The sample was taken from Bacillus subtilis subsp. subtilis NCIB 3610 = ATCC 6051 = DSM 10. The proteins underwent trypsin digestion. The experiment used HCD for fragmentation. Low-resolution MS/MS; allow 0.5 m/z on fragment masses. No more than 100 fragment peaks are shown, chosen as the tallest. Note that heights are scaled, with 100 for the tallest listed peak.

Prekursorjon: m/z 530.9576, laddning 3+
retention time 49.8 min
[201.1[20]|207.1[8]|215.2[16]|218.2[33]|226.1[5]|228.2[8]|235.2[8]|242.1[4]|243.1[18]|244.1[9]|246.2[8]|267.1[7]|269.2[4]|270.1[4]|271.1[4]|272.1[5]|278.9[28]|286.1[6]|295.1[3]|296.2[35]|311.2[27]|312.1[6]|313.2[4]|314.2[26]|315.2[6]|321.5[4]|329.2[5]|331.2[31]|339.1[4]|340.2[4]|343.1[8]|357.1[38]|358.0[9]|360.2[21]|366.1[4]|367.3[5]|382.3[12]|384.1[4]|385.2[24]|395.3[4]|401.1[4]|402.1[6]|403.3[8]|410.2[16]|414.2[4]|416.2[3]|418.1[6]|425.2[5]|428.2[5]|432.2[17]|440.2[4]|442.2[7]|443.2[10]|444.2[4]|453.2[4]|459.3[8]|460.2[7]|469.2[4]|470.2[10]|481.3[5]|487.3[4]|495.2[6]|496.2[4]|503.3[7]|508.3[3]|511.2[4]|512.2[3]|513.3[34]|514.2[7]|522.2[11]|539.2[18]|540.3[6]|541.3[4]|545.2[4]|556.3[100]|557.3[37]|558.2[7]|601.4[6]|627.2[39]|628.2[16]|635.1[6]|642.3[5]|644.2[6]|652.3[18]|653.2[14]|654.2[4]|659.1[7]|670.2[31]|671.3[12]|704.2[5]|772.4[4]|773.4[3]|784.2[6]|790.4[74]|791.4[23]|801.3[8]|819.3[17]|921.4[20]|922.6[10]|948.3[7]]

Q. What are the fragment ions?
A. b2 at 201.1, y2 at 246.2, a3 at 286.1, b3-H2O at 296.2, b3 at 314.2, y3-NH3 at 343.1, y3 at 360.2, b4-H2O at 425.2, y4-NH3 at 442.2, b4 at 443.2, b4 isotope at 444.2, y4 at 459.3, b5-H2O or y5-NH3 at 539.2, y5 at 556.3, y6 at 627.2, y6 isotope at 628.2, b6-H2O at 652.3, b6 at 670.2, b6 isotope at 671.3, y7 at 790.4, y7 isotope at 791.4, b7 at 801.3, y8 at 921.4, y8 isotope at 922.6

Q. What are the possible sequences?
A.
- TVLENIMYAPVNVK (firm)

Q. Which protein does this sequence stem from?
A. Arginine transport ATP-binding protein ArtM (artM, P54537), residues 93 to 106.

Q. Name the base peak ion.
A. Peak m/z 556.3 -> y5: the last 5 residues (PVNVK), charge 1+.